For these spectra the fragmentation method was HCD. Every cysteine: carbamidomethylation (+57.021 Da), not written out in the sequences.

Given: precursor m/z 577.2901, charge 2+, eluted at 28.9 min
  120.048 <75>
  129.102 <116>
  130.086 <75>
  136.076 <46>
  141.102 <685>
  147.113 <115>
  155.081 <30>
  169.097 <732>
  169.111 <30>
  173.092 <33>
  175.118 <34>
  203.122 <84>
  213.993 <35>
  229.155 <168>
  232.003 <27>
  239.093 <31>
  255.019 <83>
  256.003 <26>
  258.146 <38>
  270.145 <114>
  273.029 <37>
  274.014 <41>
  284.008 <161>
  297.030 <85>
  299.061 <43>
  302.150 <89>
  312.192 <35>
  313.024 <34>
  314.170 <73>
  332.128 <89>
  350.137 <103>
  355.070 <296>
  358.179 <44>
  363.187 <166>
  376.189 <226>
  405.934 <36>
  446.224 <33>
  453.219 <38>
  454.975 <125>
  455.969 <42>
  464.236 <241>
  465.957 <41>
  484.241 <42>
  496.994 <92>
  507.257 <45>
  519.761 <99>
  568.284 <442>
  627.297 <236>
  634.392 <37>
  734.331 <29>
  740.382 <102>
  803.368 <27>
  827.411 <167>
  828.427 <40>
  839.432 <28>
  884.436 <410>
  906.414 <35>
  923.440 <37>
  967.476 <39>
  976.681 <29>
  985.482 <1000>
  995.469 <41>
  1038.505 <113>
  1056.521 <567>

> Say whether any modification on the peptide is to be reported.
Negative.

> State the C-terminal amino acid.
K = lysine.

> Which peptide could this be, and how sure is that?
PATGSLYTSEK (almost certain, 99%)

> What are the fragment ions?
y1-H2O 129.102
y1-NH3 130.086
immonium Y 136.076
a2 141.102
y1 147.113
int AT-H2O 155.081
b2 169.097
int AT 173.092
y2-H2O 258.146
b3 270.145
y3 363.187
y4-H2O 446.224
y4 464.236
y9-H2O++ 484.241
y10-H2O++ 519.761
precursor-H2O++ 568.284
y5 627.297
y6 740.382
y7 827.411
y8 884.436
y9-H2O 967.476
y9 985.482
y10-H2O 1038.505
y10 1056.521

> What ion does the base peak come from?
Peak m/z 985.482 -> y9: the last 9 residues (TGSLYTSEK), charge 1+.

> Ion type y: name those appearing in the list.
y1, y3, y4, y5, y6, y7, y8, y9 and y10.